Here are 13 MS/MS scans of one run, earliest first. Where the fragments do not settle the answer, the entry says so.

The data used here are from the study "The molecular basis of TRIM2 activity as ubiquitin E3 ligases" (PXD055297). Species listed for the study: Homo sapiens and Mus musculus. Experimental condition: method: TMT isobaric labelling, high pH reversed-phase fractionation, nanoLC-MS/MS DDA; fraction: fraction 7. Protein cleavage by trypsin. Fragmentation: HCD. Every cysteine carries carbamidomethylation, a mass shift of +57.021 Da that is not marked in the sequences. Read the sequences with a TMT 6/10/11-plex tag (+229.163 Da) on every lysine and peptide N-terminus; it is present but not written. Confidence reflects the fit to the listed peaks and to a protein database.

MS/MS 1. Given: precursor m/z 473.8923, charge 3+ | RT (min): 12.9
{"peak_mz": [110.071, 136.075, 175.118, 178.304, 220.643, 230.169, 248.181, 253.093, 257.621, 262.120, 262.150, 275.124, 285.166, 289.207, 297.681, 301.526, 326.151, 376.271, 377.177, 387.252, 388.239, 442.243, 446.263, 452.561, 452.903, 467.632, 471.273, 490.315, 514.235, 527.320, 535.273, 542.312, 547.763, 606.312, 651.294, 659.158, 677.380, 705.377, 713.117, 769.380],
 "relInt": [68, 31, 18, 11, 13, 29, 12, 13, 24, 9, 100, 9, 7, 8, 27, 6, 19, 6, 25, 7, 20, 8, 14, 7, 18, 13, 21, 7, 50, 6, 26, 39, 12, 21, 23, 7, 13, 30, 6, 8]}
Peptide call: no confident match

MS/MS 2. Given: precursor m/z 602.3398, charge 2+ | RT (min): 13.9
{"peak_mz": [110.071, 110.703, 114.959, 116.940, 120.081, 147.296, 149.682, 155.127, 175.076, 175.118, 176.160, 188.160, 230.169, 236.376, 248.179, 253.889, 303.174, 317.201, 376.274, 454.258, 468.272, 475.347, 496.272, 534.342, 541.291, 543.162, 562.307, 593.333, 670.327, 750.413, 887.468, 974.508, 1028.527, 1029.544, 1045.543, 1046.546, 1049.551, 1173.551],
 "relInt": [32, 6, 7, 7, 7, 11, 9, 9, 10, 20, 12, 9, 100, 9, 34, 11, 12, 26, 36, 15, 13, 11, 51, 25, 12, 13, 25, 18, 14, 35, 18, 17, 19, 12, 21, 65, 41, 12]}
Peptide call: SHSESAK
P(correct): 0.50
Lower-ranked matches: another sequence or form [0.50]
Annotation:
y1+ +K 376.274
y3+ +SA 534.342
y5+ +SE 750.413
y6+ +H 887.468
b1+ +S 317.201
b2+ +H 454.258
b3+ +S 541.291
b4+ +E 670.327
precursor-H2O++ 593.333
imm(H) 110.071
cleaved tag 230.169

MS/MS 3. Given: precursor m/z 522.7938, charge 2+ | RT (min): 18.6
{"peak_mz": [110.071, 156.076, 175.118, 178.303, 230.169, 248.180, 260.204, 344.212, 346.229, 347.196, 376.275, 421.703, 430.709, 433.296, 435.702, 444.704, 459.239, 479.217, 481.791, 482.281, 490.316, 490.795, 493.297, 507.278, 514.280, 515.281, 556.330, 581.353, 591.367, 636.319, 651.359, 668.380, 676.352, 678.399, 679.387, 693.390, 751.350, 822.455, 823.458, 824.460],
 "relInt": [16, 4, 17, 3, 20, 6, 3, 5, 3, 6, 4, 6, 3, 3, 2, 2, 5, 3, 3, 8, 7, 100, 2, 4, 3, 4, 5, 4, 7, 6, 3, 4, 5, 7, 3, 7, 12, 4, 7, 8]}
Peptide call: M(+15.99)SVGHLR
P(correct): 0.80
Lower-ranked matches: another sequence or form [0.20]
Annotation:
y1+ +R 175.118
y4+ +GHL 482.281
y5+ +V 581.353
y6+ +S 668.380
y6-NH3+ 651.359
b4-CH4SO+ 556.330
b5-CH4SO+ 693.390
precursor-CH4SO++ 490.795
precursor-NH3++ 514.280
imm(H) 110.071
cleaved tag 230.169

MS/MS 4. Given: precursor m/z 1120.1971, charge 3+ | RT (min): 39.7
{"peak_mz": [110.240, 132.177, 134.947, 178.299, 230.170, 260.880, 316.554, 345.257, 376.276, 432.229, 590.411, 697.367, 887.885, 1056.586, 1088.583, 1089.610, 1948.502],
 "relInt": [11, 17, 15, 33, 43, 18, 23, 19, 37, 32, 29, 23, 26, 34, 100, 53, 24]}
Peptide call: unknown

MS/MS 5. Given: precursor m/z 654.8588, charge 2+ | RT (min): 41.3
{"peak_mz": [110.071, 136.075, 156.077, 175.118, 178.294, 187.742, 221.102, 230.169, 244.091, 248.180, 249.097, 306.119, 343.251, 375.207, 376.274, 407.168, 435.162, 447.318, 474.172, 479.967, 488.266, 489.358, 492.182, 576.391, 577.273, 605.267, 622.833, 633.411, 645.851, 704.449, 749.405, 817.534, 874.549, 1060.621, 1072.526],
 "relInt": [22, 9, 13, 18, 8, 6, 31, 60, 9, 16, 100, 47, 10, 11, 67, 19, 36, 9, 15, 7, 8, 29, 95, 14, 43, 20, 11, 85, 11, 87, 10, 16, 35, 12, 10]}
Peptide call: no peptide assigned

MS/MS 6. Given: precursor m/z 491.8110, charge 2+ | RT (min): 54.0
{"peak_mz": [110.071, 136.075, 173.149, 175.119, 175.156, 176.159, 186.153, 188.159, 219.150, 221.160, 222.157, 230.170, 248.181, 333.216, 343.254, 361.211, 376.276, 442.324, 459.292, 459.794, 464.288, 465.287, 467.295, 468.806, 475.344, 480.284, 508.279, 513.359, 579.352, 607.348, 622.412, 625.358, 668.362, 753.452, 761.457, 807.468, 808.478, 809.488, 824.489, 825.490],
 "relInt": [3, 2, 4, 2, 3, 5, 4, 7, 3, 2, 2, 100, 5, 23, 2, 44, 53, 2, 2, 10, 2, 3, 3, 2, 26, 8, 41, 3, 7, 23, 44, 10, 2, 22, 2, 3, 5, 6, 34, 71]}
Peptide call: not identified

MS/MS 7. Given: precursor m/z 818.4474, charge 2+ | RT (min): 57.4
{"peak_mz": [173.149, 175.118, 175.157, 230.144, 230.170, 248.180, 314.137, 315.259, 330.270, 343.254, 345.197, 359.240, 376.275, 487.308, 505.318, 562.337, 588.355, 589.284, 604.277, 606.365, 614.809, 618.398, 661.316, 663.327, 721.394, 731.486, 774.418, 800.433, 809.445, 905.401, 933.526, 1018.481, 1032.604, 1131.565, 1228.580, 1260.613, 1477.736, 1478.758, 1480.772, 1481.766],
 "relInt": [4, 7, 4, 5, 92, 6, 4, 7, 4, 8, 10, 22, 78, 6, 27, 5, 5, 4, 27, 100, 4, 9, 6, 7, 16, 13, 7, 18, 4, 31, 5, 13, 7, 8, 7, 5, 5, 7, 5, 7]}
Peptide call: DSGDVSDIIEK
P(correct): 0.85
Lower-ranked matches: another sequence or form [0.15]
Annotation:
y1+ +K 376.275
y2+ +E 505.318
y3+ +I 618.398
y4+ +I 731.486
y7+ +VSD 1032.604
b1+ +D 345.197
b4+ +SGD 604.277
b7+ +VSD 905.401
b8+ +I 1018.481
b9+ +I 1131.565
b10+ +E 1260.613
y2-H2O+ 487.308
precursor-H2O++ 809.445
cleaved tag 230.170

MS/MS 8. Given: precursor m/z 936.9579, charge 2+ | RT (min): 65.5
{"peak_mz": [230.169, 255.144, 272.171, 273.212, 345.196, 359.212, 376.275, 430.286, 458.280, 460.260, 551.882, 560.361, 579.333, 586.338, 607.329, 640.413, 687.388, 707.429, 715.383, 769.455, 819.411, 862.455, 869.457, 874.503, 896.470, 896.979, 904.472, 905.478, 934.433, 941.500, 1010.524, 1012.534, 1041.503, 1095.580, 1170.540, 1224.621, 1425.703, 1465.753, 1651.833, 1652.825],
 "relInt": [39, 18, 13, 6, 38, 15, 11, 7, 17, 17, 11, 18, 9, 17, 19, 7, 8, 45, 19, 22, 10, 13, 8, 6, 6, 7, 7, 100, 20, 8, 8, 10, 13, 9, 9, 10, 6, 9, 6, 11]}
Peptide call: no peptide assigned
Seems to contain ions of: DLQEM(+15.99)AGDEIAALPR (2+, m/z 937.47): y2+ 272.171, b2+ 458.280, b3+ 586.338, y6+ 640.413, b4+ 715.383, y7+ 769.455, y9+ 941.500

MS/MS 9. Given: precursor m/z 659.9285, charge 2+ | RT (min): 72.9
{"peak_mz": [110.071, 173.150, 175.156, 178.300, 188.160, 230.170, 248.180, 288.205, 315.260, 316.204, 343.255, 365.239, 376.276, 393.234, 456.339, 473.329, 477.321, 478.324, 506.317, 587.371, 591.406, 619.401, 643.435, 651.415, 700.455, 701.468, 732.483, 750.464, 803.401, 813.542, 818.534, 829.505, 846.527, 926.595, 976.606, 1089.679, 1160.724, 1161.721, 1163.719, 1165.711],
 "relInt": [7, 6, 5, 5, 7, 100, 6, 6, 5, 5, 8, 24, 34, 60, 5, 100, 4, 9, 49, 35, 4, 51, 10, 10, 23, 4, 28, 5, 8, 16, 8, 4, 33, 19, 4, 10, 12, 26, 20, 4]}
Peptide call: YLLLNPK
P(correct): 0.80
Lower-ranked matches: LYILNPK [0.10]
The evidence is split between these peptides.
Annotation (best match):
y1+ +K 376.276
y2+ +P 473.329
y3+ +N 587.371
y4+ +L 700.455
y5+ +L 813.542
b1+ +Y 393.234
b2+ +L 506.317
b3+ +L 619.401
b4+ +L 732.483
b5+ +N 846.527
b5-NH3+ 829.505
a1+ 365.239
a2+ 478.324
a3+ 591.406
a5+ 818.534
precursor-NH3++ 651.415
cleaved tag 230.170

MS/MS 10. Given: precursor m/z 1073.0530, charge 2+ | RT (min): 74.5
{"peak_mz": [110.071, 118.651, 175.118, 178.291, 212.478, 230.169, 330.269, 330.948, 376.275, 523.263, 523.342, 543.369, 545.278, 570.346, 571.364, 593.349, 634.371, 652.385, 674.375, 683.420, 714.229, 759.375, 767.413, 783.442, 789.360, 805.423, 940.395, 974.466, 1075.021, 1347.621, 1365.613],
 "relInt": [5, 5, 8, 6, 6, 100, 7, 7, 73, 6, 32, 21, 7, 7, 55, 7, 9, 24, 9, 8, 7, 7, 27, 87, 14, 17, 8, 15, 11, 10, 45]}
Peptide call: unassigned

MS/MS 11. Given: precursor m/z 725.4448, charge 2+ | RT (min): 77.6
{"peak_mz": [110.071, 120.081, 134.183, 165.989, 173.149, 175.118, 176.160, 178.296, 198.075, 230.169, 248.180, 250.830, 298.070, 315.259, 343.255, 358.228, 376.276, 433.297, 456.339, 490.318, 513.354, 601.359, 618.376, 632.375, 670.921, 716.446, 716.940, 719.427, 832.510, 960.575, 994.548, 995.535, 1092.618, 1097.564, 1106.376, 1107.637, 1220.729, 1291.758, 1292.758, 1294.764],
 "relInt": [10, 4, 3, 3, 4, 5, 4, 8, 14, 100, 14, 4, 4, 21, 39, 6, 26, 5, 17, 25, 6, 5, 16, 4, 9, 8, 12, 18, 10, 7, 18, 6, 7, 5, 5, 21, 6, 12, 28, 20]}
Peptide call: no reliable match

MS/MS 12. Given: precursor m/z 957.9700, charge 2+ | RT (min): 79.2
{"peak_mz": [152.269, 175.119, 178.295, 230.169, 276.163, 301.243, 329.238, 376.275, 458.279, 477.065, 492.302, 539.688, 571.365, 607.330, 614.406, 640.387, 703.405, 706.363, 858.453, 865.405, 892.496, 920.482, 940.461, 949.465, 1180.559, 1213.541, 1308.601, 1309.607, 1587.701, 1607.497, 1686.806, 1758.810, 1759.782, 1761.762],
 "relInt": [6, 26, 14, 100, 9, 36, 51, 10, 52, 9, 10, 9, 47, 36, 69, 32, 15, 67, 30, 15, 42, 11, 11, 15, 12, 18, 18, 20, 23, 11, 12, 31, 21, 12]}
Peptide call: VYDEEMSELSNLTR
P(correct): 0.90
Annotation:
y1+ +R 175.119
y2+ +T 276.163
y6+ 703.405
y11+ 1308.601
b1+ +V 329.238
b2+ +Y 492.302
b3+ +D 607.330
b5+ +EE 865.405
a1+ 301.243
precursor-NH3++ 949.465
cleaved tag 230.169
y11+ isotope 1309.607

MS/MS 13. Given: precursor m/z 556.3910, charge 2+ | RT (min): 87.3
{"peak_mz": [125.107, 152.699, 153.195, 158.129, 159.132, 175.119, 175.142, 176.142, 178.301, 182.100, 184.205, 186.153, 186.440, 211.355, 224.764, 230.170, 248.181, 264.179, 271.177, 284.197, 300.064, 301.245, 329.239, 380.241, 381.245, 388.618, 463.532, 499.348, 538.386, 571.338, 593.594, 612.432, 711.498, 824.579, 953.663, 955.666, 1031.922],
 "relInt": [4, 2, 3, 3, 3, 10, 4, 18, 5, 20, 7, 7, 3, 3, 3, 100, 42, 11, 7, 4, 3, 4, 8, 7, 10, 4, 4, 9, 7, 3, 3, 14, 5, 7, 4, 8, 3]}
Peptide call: VLGLVLLR
P(correct): 0.85
Lower-ranked matches: another sequence or form [0.15]
Annotation:
y1+ +R 175.119
b1+ +V 329.239
b3+ +LG 499.348
b4+ +L 612.432
b5+ +V 711.498
b6+ +L 824.579
y2-NH3+ 271.177
a1+ 301.245
cleaved tag 230.170